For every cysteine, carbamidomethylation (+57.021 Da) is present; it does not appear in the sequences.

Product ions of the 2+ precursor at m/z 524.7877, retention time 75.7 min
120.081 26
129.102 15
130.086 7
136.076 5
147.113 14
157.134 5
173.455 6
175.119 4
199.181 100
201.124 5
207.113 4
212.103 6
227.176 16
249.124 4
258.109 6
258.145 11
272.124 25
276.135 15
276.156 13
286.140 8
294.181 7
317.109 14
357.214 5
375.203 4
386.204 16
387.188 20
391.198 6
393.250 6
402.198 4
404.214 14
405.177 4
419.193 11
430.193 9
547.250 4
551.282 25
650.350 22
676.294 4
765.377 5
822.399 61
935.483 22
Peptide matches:
- ILGDVFQEK - 0.99
PTMs: none; Formula: C48H77N11O15; Monoisotopic mass: 1047.5601 Da; Precursor error: +0.7 ppm; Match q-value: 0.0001; Source protein: FMN-binding domain protein (HMPREF0397_1354, D5RDR9); Protein positions: 293-301; Species: Fusobacterium nucleatum; Residues the ladder does not order: none
Peak annotations: 120.081 [immonium F]; 129.102 [y1-H2O]; 130.086 [y1-NH3]; 147.113 [y1]; 199.181 [a2]; 227.176 [b2]; 258.109 [int(QE)]; 258.145 [y2-H2O]; 272.124 [int(GDV)]; 276.135 [int(FQ)]; 276.156 [y2]; 286.140 [int(LGD)]; 375.203 [int(VFQ)]; 386.204 [y3-H2O]; 387.188 [y3-NH3]; 404.214 [y3]; 405.177 [int(FQE)]; 419.193 [int(GDVF)]; 551.282 [y4]; 650.350 [y5]; 765.377 [y6]; 822.399 [y7]; 935.483 [y8]

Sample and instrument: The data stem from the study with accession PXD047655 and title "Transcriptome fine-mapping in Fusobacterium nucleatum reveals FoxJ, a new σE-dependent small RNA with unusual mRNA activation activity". Organism(s): Fusobacterium nucleatum subsp. nucleatum ATCC 23726. The study maps transcript 5' and 3' ends in Fusobacterium nucleatum and characterises FoxJ, a sigma E-dependent small RNA. Proteomics compared cells overexpressing FoxJ from a plasmid with empty-plasmid controls, by analysis of an excised SDS gel band and by label-free total proteome analysis. Gel band excision with in-gel trypsin digestion, or reduction/alkylation, acetone precipitation, Lys-C/trypsin digestion of total protein; nanoLC-MS/MS on Orbitrap Fusion ETD with EASY-nLC 1000; MaxQuant label-free quantification. Experimental condition: strain: ATCC 23726; material: cells; genome: NZ_CP028109.1. Proteolytic enzyme: trypsin. The mass spectrometer used was Orbitrap Fusion, with HCD as the fragmentation method.